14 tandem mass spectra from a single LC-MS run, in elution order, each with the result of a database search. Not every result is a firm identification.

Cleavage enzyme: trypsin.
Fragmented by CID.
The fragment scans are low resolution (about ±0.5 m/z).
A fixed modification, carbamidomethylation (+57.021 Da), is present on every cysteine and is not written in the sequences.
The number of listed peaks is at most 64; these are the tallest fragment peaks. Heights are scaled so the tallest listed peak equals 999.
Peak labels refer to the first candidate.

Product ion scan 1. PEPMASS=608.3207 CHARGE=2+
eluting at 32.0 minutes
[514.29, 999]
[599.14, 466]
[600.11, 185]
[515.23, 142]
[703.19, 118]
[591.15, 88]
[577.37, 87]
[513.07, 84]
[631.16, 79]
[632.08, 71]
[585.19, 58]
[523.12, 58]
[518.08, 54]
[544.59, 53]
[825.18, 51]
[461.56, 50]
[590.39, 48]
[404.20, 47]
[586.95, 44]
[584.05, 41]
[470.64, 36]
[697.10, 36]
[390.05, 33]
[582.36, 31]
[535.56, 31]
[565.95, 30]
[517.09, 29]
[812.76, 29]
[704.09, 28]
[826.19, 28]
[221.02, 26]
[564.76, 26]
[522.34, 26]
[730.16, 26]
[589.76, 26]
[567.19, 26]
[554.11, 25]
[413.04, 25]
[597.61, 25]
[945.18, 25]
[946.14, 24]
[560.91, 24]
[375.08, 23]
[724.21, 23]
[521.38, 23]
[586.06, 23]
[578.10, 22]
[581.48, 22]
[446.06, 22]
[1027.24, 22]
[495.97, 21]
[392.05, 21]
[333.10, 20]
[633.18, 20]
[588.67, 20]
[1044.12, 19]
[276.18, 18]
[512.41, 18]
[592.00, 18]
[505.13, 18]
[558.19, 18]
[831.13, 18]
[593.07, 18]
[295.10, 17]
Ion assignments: [(375.08, "y3"), (446.06, "y4"), (517.09, "y5"), (703.19, "y7"), (1027.24, "y10"), (514.29, "y10++"), (513.07, "b5"), (584.05, "b6"), (495.97, "b5-NH3"), (599.14, "precursor-H2O++"), (704.09, "y7 iso1")]
Rank 1: TSPNIADAAVTR
Chance of being right: 85%
Elemental formula: C50H86N16O19; Measured neutral mass: 1214.627 Da

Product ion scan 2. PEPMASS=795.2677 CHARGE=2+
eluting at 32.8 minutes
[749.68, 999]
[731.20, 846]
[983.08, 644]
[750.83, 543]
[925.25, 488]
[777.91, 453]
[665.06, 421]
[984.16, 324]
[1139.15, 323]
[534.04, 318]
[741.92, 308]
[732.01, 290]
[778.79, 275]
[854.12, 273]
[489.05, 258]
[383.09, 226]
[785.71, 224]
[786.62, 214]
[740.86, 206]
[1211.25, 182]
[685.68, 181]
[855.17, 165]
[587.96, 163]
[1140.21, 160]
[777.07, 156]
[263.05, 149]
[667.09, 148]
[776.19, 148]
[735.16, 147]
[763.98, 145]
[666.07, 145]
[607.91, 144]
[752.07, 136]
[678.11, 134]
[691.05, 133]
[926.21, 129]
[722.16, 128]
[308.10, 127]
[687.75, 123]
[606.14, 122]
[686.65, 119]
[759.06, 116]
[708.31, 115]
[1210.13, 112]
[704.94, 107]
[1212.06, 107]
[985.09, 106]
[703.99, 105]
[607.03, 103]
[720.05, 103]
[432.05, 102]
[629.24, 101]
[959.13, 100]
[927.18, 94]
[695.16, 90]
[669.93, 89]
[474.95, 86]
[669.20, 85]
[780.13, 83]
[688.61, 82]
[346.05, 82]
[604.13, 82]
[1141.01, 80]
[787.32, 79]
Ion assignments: -
Rank 1: unidentified
Measured neutral mass: 1588.521 Da

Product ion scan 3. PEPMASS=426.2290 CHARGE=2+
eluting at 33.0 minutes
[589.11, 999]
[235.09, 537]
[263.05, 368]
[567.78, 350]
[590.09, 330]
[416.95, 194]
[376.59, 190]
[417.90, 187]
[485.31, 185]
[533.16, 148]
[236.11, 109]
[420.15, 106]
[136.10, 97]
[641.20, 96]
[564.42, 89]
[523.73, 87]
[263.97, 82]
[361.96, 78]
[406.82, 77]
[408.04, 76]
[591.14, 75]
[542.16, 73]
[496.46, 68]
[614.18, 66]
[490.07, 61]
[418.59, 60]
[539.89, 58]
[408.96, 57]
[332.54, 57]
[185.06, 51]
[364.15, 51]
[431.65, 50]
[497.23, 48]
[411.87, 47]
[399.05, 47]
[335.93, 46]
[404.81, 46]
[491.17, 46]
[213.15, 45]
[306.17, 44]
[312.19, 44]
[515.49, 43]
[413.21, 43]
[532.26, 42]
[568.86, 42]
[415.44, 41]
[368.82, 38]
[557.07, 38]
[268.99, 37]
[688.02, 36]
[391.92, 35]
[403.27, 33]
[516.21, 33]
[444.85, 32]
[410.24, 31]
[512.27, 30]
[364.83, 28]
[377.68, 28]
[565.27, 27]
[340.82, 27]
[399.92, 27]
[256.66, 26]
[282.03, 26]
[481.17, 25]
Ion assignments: [(490.07, "y4"), (589.11, "y5"), (263.05, "b2"), (361.96, "b3"), (235.09, "a2"), (416.95, "precursor-H2O++")]
Rank 1: YVVDIDK
Chance of being right: 25%
Measured neutral mass: 850.443 Da

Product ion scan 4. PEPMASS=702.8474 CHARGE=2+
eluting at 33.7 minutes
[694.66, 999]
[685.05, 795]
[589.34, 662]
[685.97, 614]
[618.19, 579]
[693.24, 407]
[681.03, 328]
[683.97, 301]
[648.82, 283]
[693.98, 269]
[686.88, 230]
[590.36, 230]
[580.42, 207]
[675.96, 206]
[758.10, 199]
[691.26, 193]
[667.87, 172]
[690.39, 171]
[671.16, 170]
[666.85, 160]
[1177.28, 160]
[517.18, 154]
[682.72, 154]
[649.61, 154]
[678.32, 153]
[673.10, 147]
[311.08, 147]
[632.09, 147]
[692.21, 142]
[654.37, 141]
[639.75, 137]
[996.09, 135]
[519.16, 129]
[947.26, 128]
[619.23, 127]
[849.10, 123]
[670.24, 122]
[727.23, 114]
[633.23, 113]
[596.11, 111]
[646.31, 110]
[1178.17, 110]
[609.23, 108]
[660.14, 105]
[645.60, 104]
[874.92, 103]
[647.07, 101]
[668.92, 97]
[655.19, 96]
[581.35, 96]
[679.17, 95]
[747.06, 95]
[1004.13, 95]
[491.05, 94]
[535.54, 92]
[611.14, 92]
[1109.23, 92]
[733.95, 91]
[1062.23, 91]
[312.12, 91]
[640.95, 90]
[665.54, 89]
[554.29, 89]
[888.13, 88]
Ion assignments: [(589.34, "y10++"), (517.18, "a5 or y4"), (693.98, "precursor-H2O++"), (694.66, "precursor-NH3++")]
Rank 1: NLDDSIDDEKLK
Chance of being right: 75%
Measured neutral mass: 1403.680 Da

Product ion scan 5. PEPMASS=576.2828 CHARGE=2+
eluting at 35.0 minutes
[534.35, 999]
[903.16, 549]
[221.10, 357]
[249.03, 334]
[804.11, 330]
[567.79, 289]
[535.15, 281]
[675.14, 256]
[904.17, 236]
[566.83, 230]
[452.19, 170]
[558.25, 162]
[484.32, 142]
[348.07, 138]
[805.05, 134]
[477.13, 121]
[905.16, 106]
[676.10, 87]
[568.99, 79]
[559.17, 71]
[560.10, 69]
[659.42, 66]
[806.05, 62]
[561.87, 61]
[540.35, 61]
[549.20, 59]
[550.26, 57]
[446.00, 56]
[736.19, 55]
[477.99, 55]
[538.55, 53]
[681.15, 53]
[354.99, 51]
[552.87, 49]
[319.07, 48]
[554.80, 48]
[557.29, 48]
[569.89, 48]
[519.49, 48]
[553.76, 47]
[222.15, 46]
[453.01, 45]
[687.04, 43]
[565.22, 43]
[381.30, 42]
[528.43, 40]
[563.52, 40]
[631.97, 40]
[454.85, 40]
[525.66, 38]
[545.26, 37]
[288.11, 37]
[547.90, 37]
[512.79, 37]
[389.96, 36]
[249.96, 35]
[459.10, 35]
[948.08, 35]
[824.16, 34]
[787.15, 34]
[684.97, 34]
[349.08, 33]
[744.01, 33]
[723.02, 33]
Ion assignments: -
Rank 1: no reliable match
Measured neutral mass: 1150.551 Da

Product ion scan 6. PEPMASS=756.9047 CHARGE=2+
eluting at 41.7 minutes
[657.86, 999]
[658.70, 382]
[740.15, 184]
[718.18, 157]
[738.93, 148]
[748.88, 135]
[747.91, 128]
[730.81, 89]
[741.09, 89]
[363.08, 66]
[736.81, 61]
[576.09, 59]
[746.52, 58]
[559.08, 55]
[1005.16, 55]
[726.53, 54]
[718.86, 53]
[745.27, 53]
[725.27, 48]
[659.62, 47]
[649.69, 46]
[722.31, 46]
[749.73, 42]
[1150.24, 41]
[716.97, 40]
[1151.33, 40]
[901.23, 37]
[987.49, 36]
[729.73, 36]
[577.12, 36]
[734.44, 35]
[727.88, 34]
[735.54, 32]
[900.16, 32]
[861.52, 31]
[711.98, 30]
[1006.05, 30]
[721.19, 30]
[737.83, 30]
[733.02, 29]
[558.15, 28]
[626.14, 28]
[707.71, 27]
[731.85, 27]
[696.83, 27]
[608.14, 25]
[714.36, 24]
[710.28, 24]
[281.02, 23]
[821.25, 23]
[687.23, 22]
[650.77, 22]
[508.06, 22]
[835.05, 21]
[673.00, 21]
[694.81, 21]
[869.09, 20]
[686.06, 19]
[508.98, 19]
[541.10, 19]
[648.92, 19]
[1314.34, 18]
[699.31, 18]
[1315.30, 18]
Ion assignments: -
Rank 1: unknown
Measured neutral mass: 1511.795 Da

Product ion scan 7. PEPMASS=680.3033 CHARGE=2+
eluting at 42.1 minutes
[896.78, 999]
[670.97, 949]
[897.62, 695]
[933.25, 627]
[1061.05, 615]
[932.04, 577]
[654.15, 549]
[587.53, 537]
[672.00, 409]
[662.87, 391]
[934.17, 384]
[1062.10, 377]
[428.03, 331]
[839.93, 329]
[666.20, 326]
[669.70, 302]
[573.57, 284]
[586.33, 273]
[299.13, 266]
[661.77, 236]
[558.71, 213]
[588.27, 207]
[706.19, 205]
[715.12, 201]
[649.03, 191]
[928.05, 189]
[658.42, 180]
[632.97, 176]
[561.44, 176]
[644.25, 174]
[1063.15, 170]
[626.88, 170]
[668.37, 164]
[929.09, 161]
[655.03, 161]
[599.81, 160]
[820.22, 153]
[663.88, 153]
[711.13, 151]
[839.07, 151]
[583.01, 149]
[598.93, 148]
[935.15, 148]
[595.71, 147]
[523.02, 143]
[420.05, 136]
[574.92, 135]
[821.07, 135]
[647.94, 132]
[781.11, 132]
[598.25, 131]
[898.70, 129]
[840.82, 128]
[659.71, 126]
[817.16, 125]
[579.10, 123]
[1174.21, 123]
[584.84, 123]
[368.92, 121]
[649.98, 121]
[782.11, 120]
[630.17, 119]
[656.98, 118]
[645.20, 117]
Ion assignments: -
Rank 1: none found
Measured neutral mass: 1358.592 Da

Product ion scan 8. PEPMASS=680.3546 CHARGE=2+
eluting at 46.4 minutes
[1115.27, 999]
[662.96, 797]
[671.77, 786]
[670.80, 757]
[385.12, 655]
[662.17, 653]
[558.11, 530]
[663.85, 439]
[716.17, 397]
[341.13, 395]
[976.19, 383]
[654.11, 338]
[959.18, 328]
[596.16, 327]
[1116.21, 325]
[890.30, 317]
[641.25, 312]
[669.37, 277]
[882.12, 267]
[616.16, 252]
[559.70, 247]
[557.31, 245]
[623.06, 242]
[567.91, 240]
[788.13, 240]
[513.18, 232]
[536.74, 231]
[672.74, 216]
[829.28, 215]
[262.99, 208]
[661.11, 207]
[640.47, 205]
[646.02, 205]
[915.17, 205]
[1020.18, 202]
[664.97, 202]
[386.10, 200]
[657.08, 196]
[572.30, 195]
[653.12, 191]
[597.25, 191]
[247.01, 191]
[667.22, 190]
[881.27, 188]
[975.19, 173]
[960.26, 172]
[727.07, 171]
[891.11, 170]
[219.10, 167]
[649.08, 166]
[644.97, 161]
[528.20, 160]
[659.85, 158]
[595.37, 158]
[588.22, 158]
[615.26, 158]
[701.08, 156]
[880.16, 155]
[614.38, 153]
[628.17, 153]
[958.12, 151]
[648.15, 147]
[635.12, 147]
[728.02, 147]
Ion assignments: [(385.12, "y3"), (513.18, "y4"), (641.25, "y5"), (788.13, "y6"), (959.18, "y8"), (536.74, "y9++"), (975.19, "b9"), (701.08, "b7-H2O"), (829.28, "b8-H2O"), (572.30, "y10++ or b6"), (386.10, "y3 iso1"), (960.26, "y8 iso1")]
Rank 1: ESALGNFQQPLR
Chance of being right: 70%
Measured neutral mass: 1358.695 Da

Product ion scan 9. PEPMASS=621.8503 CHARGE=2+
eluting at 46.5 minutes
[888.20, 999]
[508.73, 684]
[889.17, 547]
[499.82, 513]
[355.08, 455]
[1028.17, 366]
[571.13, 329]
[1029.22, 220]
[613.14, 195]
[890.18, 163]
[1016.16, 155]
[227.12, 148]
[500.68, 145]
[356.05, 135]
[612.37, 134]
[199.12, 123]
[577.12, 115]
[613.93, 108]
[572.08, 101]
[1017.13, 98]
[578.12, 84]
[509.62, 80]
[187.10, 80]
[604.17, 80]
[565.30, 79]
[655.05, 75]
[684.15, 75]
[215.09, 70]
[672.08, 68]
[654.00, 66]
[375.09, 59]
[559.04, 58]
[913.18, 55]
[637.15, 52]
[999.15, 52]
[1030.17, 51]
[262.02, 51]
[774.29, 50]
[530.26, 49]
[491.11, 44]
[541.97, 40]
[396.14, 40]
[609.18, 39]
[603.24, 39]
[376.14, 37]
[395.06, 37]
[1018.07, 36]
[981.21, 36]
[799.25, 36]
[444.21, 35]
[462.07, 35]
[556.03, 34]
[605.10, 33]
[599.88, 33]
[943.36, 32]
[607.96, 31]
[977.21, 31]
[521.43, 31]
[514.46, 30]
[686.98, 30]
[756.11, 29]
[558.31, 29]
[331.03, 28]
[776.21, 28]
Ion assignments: -
Rank 1: unassigned
Measured neutral mass: 1241.686 Da

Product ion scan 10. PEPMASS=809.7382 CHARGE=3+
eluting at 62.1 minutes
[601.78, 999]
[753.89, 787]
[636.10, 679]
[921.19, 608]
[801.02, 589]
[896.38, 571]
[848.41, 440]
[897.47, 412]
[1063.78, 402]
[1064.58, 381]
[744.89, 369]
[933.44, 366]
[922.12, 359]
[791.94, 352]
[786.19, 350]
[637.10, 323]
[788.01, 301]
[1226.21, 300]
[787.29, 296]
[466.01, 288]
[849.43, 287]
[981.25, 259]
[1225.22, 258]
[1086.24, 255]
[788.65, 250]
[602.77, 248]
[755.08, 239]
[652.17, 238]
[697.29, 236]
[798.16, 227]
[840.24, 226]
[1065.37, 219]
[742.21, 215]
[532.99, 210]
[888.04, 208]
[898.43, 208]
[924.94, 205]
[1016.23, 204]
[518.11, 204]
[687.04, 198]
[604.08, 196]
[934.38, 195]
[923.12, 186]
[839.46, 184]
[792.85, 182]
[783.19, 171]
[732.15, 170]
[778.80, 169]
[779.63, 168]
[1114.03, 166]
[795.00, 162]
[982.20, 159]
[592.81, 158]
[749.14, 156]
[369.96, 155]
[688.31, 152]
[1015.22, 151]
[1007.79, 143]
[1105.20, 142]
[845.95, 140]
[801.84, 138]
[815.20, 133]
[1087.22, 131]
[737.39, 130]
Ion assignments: -
Rank 1: unidentified
Measured neutral mass: 2426.193 Da

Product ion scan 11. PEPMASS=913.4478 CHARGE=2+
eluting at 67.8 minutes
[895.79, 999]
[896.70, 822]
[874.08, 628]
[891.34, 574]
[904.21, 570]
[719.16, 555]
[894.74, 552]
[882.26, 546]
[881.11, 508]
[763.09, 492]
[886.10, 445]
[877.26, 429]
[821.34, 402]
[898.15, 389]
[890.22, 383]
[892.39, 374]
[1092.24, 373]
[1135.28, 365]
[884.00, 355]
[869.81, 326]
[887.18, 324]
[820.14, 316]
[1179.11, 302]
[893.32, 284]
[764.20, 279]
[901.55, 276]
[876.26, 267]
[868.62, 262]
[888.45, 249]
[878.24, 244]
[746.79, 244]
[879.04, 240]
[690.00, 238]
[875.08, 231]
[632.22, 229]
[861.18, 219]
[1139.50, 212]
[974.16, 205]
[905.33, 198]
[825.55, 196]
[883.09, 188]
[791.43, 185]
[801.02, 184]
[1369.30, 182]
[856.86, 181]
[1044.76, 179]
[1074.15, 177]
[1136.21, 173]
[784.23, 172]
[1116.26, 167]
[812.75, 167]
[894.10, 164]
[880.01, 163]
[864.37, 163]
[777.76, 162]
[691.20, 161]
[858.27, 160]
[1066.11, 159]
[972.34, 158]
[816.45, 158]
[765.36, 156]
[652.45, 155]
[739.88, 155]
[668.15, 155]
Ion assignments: -
Rank 1: none found
Measured neutral mass: 1824.881 Da

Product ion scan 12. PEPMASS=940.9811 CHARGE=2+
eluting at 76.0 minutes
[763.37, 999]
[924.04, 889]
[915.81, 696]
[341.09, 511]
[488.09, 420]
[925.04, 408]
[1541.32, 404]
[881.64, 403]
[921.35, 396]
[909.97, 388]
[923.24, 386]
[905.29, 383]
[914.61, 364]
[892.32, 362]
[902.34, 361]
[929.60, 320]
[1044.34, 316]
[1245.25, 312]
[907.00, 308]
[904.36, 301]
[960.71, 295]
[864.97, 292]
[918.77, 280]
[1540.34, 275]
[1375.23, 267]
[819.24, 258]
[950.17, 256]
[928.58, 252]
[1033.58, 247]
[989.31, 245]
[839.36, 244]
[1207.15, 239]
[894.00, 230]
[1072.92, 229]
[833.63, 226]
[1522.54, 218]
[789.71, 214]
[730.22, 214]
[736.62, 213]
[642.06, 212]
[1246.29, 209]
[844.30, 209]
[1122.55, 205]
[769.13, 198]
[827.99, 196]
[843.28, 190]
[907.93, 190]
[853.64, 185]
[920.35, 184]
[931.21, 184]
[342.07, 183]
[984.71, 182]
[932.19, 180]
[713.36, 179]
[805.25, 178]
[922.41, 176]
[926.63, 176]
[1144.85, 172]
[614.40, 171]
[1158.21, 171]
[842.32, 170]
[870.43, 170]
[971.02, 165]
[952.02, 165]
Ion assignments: [(341.09, "y3"), (488.09, "y4"), (730.22, "y6"), (843.28, "y7"), (1158.21, "y10"), (1245.25, "y11"), (769.13, "y13++"), (833.63, "y14++"), (1540.34, "b13"), (907.00, "b8-H2O"), (1522.54, "b13-H2O"), (907.93, "b8-H2O iso1"), (1246.29, "y11 iso1")]
Rank 1: LTEEYSDSLLEIFPPK
Chance of being right: 70%
Measured neutral mass: 1879.948 Da

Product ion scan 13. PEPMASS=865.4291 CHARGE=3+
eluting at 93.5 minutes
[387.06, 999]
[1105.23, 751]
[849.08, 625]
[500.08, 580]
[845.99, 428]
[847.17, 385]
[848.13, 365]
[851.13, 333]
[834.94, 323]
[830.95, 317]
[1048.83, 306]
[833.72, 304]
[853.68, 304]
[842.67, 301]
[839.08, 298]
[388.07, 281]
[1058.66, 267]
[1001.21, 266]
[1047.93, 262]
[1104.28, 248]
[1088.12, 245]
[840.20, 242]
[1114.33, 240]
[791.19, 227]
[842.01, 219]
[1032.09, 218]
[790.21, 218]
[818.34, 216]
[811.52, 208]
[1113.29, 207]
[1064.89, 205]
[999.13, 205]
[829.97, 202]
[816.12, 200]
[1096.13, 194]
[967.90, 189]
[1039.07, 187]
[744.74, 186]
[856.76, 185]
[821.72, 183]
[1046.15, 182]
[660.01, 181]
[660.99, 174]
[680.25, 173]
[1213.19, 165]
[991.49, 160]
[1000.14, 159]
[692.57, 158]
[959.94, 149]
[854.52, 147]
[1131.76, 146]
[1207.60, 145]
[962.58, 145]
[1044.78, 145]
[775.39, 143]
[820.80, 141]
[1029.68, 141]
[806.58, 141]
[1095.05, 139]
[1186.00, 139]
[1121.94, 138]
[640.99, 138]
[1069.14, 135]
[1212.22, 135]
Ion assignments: [(387.06, "y3"), (500.08, "y4"), (660.01, "y5"), (845.99, "y7"), (1088.12, "y10"), (1113.29, "b12"), (680.25, "b14++"), (967.90, "b20++"), (1047.93, "b21++"), (1104.28, "b22++"), (388.07, "y3 iso1")]
Rank 1: VFSPEAGAAAVIVFFGANDACLPDR
Chance of being right: 70%
Measured neutral mass: 2593.265 Da

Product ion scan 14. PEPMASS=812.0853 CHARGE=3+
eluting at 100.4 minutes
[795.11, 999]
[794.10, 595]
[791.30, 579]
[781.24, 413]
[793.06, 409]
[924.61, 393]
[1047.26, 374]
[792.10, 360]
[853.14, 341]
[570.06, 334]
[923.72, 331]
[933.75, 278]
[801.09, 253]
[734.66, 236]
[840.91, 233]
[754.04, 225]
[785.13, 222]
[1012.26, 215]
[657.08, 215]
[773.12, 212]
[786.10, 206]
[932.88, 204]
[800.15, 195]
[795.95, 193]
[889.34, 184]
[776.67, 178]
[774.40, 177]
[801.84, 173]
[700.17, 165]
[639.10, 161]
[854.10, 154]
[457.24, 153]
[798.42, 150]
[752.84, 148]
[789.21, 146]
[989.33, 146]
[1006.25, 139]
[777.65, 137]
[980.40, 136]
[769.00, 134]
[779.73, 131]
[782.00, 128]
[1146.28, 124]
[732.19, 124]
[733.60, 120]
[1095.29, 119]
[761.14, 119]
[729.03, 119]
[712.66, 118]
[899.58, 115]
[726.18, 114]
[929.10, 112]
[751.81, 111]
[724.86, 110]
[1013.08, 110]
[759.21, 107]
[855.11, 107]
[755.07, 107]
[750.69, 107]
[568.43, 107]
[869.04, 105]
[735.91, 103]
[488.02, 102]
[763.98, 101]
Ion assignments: [(853.14, "y7"), (733.60, "y14++"), (840.91, "y16++"), (889.34, "y17++"), (932.88, "y18++"), (989.33, "y19++"), (1047.26, "y20++"), (570.06, "b5"), (657.08, "b6"), (754.04, "b7"), (734.66, "b15++"), (791.30, "b16++"), (1006.25, "b20++"), (639.10, "b6-H2O"), (755.07, "b7 iso1"), (854.10, "y7 iso1")]
Rank 1: DLLDISPTLTEAAGAIIDDSFTR
Chance of being right: 60%
Measured neutral mass: 2433.234 Da